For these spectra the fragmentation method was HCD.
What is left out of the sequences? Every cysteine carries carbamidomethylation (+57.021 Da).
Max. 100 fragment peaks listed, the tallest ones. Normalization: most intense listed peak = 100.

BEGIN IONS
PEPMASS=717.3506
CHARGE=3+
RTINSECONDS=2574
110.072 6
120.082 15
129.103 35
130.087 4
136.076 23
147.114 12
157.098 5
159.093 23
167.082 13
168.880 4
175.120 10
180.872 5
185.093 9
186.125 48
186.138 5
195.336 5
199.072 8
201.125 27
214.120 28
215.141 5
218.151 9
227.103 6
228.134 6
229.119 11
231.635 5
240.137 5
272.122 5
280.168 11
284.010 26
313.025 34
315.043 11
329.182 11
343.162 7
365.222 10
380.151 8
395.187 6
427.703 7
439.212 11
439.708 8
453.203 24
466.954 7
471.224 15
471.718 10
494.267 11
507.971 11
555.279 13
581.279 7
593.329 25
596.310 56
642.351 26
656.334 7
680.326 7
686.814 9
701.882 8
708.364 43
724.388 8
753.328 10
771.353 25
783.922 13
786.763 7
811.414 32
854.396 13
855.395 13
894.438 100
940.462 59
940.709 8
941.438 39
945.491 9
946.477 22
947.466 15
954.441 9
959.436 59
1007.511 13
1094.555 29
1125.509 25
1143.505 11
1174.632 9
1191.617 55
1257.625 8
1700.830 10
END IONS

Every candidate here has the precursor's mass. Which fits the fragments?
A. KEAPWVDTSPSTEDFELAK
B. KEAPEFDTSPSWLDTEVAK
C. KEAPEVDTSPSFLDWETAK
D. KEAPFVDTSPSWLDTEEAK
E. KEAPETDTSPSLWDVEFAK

Candidate E: KEAPETDTSPSLWDVEFAK. Matched b and y fragment ions: 3 for A, 4 for B, 4 for C, 3 for D and 17 for E.

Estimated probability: 99%
Peak labels:
120.082: F immonium
129.103: y1-H2O
130.087: y1-NH3
147.114: y1
157.098: internal SP-CO
159.093: W immonium
167.082: internal SP-H2O
185.093: internal SP
201.125: y2-NH3
218.151: y2
227.103: internal PE
229.119: internal VE
240.137: b2-H2O
329.182: b3
365.222: y3
427.703: b8-H2O 2+
439.212: y7-NH3 2+
494.267: y4
555.279: b5
593.329: y5
596.310: y10 2+
656.334: b6
708.364: y6
753.328: b7-H2O
771.353: b7
854.396: b8-H2O
855.395: b8-H2O isotope
894.438: y7
941.438: b9-H2O
959.436: b9
1007.511: y8
1094.555: y9
1125.509: b11-H2O
1143.505: b11
1191.617: y10